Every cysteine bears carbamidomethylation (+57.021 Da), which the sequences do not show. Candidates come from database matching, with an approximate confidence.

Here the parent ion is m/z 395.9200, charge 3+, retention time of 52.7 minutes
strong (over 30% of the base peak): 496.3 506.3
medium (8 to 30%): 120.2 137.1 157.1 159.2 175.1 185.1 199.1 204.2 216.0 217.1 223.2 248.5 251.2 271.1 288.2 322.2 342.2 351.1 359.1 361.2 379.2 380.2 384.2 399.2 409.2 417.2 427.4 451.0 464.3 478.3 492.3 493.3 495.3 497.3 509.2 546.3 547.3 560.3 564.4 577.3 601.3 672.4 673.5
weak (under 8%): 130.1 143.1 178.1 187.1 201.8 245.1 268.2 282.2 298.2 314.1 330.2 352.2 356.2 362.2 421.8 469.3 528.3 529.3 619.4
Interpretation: VK[Label:13C(6)15N(2)]PPFIPTIR[Label:13C(6)15N(4)], probability 99%
Elemental formula: C45[13C]12H94N8[15N]6O12; Intensity explained: 28%; Cleavages seen: 6 of 9; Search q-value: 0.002; From protein: Serine/threonine-protein kinase N2 (PKN2, Q16513); Protein positions: 929-938
Fragment ions: 496.3 = y4, 478.3 = y4-H2O, 185.1 = y1, 399.2 = y3, 120.2 = F immonium, 427.4 = y7²⁺, 577.3 = b5, 497.3 = y4 M+1, 298.2 = y2

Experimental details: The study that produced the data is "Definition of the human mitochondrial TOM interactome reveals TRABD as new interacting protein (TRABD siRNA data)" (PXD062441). The analysed material came from Homo sapiens. The sample: strain: HEK293 Flp-In T-REx; material: whole cell lysate; medium: SILAC DMEM high glucose with 10% dialyzed FBS; time: 72 h after siRNA transfection; silac mix: TRABD siRNA versus non-targeting siRNA. Protein cleavage by trypsin. Peptides were fragmented with HCD and the spectra were recorded on Orbitrap Ascend. Low-resolution MS/MS; allow 0.5 m/z on fragment masses.